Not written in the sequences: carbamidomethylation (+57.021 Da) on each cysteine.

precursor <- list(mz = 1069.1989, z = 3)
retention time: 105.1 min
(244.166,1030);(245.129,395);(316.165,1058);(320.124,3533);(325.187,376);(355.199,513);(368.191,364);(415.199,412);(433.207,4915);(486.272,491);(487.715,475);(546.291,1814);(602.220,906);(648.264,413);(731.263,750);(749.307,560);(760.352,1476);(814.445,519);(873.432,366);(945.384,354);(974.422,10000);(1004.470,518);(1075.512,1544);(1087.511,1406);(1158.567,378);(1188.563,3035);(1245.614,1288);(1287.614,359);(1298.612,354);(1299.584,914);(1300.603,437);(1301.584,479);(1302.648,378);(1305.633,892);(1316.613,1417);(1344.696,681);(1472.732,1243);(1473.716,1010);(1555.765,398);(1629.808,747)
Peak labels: 244.166 is y2, 648.264 is y5, 749.307 is y6, 974.422 is y8, 487.715 is y8++, 1087.511 is y9, 1188.563 is y10, 1316.613 is y11, 320.124 is b2, 433.207 is b3, 546.291 is b4, 1158.567 is b9, 1305.633 is b10, 355.199 is y3-H2O, 1298.612 is y11-H2O, 1299.584 is y11-NH3, 415.199 is b3-H2O, 1287.614 is b10-H2O, 245.129 is internal FP, 316.165 is internal PFA, 486.272 is internal PFALG, 602.220 is internal PQTCD, 731.263 is internal PQTCDE, 760.352 is internal PEKEEF
Top candidate: [Acetyl]-YNILPEKEEFPFALGVQTLPQTCDEPK
Assignment confidence: good, 85%
Chemical formula: C146H221N33O46S | Calculated mass: 3204.5689 Da | Mass error: +1.9 ppm | Explained intensity: 78% | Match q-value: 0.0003 | Organism: Homo sapiens | Precursor neutral mass: 3204.575 Da | Order not fixed by the main ion series: Y1-N2, P5-E9, P11-V16, P20-Q21, C23-E25, P26-K27

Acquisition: Origin (species): Homo sapiens. Wound fluid proteins separated by gel; gel regions excised, reduced, alkylated, in-gel trypsin digested; retention time peptide standards spiked; nano-LC with trap column, 90 min gradient; Q Exactive HF data-dependent acquisition, label-free. The sample: material: wound fluid; clinical group: fingertip amputation wound; treatment: silicone finger cap. The protein sample was treated with trypsin for digestion. Acquisition instrument: Q Exactive HF.